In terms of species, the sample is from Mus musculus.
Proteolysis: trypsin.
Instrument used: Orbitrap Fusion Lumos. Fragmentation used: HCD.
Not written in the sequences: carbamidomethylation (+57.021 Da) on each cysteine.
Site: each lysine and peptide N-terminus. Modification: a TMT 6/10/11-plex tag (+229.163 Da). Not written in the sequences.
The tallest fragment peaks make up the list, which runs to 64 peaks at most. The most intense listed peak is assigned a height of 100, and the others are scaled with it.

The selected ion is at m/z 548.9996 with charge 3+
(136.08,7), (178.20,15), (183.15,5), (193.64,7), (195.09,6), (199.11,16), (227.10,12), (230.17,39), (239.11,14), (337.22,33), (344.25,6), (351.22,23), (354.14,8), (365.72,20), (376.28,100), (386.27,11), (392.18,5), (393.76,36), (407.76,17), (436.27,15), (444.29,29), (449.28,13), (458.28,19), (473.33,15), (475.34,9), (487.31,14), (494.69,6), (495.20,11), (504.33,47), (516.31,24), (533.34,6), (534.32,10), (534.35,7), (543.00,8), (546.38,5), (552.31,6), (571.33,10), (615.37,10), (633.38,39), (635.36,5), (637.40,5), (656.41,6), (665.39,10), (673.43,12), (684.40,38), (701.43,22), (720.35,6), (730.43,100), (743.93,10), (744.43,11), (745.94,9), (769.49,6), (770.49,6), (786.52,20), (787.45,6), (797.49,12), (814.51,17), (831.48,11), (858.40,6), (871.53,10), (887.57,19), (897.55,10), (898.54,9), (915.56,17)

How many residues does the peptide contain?
10 residues in total.

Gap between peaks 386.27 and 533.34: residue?
The separation is 147.07, consistent with phenylalanine (F) at residue mass 147.07.

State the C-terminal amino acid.
That is lysine (K).

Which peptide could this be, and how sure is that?
RFPALTPEQK - 0.99

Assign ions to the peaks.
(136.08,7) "unassigned", (178.20,15) "unassigned", (183.15,5) "unassigned", (193.64,7) "b_1(2+)", (195.09,6) "unassigned", (199.11,16) "internal TP", (227.10,12) "internal PE", (230.17,39) "cleaved tag", (239.11,14) "unassigned", (337.22,33) "unassigned", (344.25,6) "unassigned", (351.22,23) "b_4(2+)", (354.14,8) "unassigned", (365.72,20) "y_4(2+)", (376.28,100) "y_1", (386.27,11) "b_1", (392.18,5) "unassigned", (393.76,36) "unassigned", (407.76,17) "b_5(2+)", (436.27,15) "unassigned", (444.29,29) "unassigned", (449.28,13) "b_6-18(2+)", (458.28,19) "b_6(2+)", (473.33,15) "unassigned", (475.34,9) "unassigned", (487.31,14) "y_2-17", (494.69,6) "unassigned", (495.20,11) "unassigned", (504.33,47) "y_2", (516.31,24) "b_2-17", (533.34,6) "b_2", (534.32,10) "unassigned", (534.35,7) "unassigned", (543.00,8) "precursor-18(3+)", (546.38,5) "unassigned", (552.31,6) "unassigned", (571.33,10) "b_8(2+)", (615.37,10) "y_3-18", (633.38,39) "y_3", (635.36,5) "b_9(2+)", (637.40,5) "unassigned", (656.41,6) "unassigned", (665.39,10) "unassigned", (673.43,12) "a_4", (684.40,38) "b_4-17", (701.43,22) "b_4", (720.35,6) "unassigned", (730.43,100) "y_4", (743.93,10) "unassigned", (744.43,11) "unassigned", (745.94,9) "unassigned", (769.49,6) "unassigned", (770.49,6) "unassigned", (786.52,20) "a_5", (787.45,6) "unassigned", (797.49,12) "b_5-17", (814.51,17) "b_5", (831.48,11) "y_5", (858.40,6) "unassigned", (871.53,10) "unassigned", (887.57,19) "a_6", (897.55,10) "b_6-18", (898.54,9) "b_6-17", (915.56,17) "b_6"